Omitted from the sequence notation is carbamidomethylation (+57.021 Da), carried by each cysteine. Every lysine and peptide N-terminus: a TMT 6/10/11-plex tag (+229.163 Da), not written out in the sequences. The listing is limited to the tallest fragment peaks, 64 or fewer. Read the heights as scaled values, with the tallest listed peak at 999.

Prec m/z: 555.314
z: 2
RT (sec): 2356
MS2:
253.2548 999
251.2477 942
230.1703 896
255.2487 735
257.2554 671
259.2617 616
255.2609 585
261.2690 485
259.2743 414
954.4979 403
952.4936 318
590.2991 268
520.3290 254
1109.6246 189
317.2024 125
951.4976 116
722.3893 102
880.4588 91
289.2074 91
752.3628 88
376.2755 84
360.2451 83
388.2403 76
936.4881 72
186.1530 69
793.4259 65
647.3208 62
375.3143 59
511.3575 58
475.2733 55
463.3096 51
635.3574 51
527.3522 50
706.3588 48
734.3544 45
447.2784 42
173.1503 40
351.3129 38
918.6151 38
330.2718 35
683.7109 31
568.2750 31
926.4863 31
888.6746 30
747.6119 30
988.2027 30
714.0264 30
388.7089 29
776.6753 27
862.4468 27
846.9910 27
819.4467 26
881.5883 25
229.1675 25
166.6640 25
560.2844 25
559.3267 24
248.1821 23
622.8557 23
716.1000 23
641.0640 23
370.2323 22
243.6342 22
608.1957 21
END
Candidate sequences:
- SASDGSK - fairly high, 85%
- none of these - very low, 15%
Modified residues: only the fixed ones | Elemental formula: C40[13C]8H82N10[15N]2O17 | Calculated mass: 1108.6130 Da | Intensity explained: 26% | Bonds covered: 6 of 6 | Species: Mytilus galloprovincialis | Measured neutral mass: 1108.613 Da | Cleavage: one end was not made by the enzyme
Fragment ions: 230.1703 = intact tag, 289.2074 = a(1), 317.2024 = b(1), 360.2451 = a(2), 370.2323 = b(2)-H2O, 376.2755 = y(1), 388.2403 = b(2), 447.2784 = a(3), 463.3096 = y(2), 475.2733 = b(3), 520.3290 = y(3), 590.2991 = b(4), 635.3574 = y(4), 647.3208 = b(5), 706.3588 = a(6), 722.3893 = y(5), 734.3544 = b(6), 793.4259 = y(6), 1109.6246 = precursor

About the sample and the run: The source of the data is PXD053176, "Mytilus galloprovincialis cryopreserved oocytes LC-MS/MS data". The sample was sourced from Mytilus galloprovincialis. Recorded for this sample: material: oocytes; multiplexed conditions: seawater control, DMSO 1.5 M, ethylene glycol 1.5 M, each cryoprotectant with flash freezing or monitored slow freezing; fraction: 3. Enzymatic digestion was performed using trypsin. Instrument = LTQ Orbitrap Elite.